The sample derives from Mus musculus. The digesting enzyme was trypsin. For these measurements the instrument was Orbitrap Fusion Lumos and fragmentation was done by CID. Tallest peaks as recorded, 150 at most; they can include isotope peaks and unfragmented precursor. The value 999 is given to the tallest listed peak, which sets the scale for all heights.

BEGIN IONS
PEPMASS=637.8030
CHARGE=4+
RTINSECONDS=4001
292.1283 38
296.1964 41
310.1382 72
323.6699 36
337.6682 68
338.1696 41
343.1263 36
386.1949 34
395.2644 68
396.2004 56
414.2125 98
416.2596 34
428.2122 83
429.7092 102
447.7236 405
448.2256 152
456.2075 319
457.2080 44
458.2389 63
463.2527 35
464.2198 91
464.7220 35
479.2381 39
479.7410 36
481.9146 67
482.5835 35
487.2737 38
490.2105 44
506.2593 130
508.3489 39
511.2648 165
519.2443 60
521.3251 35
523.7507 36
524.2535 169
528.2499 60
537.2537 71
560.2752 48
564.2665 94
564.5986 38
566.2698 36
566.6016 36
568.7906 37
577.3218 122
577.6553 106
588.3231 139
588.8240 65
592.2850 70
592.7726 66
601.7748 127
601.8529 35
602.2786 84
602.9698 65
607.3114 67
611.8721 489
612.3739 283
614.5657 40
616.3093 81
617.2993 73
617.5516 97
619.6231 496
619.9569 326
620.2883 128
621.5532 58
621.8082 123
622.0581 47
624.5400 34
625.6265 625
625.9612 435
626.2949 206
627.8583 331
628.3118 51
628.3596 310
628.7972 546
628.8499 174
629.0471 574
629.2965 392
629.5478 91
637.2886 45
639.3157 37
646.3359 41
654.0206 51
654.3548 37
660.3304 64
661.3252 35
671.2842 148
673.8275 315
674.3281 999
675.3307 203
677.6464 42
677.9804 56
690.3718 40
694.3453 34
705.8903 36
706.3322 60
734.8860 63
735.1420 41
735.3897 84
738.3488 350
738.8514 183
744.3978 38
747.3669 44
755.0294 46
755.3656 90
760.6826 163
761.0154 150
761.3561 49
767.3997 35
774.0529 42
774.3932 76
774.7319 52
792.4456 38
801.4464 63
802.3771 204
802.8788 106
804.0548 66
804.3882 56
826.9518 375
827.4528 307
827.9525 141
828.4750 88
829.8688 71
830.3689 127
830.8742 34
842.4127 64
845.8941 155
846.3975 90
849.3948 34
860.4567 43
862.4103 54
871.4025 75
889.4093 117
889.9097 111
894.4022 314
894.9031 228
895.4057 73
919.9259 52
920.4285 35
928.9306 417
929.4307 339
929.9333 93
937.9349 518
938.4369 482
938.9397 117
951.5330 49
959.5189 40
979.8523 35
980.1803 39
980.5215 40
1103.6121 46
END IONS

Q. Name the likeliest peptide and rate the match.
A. HIYPYPSSQEDEEWLRPVM[Oxidation]R 95%

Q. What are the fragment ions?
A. {"674.3281": "b_5", "625.6265": "y_15+++", "937.9349": "y_15++", "938.4369": "y_15++ isotope", "625.9612": "y_15+++ isotope", "928.9306": "y_15-H2O++", "738.3488": "y_11++", "929.4307": "y_15-H2O++ isotope", "673.8275": "y_10++", "626.2949": "y_15+++ 2nd isotope", "802.3771": "y_12++", "675.3307": "b_5 isotope", "738.8514": "y_11++ isotope", "511.2648": "b_4", "845.8941": "y_13++", "601.7748": "b_10++", "938.9397": "y_15++ 2nd isotope", "889.4093": "y_14++", "889.9097": "y_14++ isotope", "802.8788": "y_12++ isotope", "429.7092": "b_7++", "414.2125": "b_3", "564.2665": "y_13+++", "929.9333": "y_15-H2O++ 2nd isotope", "464.2198": "b_8-H2O++", "846.3975": "y_13++ isotope", "602.2786": "b_10++ isotope", "616.3093": "y_9++", "537.2537": "b_9++", "337.6682": "b_5++", "607.3114": "y_9-H2O++", "592.7726": "b_10-H2O++", "528.2499": "b_9-H2O++", "677.9804": "b_16+++ isotope", "396.2004": "b_3-H2O", "677.6464": "b_16+++", "338.1696": "b_5++ isotope", "646.3359": "a_5", "487.2737": "y_7++", "564.5986": "y_13+++ isotope", "464.7220": "b_8-H2O++ isotope", "386.1949": "b_6++"}